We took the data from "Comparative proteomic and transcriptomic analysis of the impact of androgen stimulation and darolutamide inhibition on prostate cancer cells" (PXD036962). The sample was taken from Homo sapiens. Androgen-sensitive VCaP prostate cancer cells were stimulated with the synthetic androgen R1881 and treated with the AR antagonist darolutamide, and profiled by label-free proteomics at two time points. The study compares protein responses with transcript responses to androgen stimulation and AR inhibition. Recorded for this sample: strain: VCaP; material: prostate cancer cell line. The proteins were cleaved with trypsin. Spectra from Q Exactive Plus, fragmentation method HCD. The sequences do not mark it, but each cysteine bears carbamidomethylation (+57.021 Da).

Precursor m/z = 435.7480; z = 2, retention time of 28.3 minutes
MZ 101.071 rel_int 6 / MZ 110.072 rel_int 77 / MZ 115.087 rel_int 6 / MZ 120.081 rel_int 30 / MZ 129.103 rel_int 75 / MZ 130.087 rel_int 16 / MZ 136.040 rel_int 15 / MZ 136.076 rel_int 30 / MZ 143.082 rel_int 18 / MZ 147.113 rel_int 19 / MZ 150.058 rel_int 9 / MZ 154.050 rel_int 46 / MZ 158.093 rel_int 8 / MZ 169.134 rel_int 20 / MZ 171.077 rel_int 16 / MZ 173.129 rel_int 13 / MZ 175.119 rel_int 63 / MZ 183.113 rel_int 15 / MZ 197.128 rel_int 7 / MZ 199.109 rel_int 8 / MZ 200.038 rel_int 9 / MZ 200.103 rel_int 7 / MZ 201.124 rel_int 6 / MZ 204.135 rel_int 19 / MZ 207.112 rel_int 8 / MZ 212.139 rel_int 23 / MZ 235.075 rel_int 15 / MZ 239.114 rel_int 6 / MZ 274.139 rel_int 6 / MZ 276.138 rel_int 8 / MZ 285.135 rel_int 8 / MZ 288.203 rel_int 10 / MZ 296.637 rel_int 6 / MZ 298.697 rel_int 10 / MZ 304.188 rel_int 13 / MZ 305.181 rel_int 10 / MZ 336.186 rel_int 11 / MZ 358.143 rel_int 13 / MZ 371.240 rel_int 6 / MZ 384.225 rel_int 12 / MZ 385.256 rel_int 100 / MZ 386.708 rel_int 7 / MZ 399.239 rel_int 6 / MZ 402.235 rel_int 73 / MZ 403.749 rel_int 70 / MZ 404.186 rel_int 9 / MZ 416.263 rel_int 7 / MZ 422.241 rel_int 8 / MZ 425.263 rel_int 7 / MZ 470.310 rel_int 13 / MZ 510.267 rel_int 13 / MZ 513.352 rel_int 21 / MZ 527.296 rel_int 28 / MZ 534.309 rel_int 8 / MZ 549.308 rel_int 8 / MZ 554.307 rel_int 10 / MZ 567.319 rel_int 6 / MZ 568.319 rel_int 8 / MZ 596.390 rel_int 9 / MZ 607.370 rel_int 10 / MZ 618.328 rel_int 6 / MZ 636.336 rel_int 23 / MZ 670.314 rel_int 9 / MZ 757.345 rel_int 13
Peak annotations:
mz,ion
175.12,y1 +R
288.20,y2 +L
385.26,y3 +P
513.35,y4 +K
358.14,b3 +(pyro)-QVM(ox)
158.09,y1-NH3
596.39,y5-CH4SO
422.24,b4-CH4SO
183.11,a2
403.75,precursor-CH4SO++
101.07,Q immonium
Likeliest peptide: (pyro)-QVM(ox)KPLR
Probability correct: 0.99
Modifications: cyclisation to pyroglutamate on the N-terminus and oxidation on M3; Molecular formula: C38H67N11O10S; Calculated mass: 869.4793 Da; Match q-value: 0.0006; Protein's organism: Homo sapiens; Order taken from the database: Q1-M3
Probably mixed in: SM(ox)SFPTGK, charge 2, m/z 435.71; its peaks: y1 147.11, y2 204.14, b2 235.08, y3 305.18, y4 402.24, y5 549.31, y6 636.34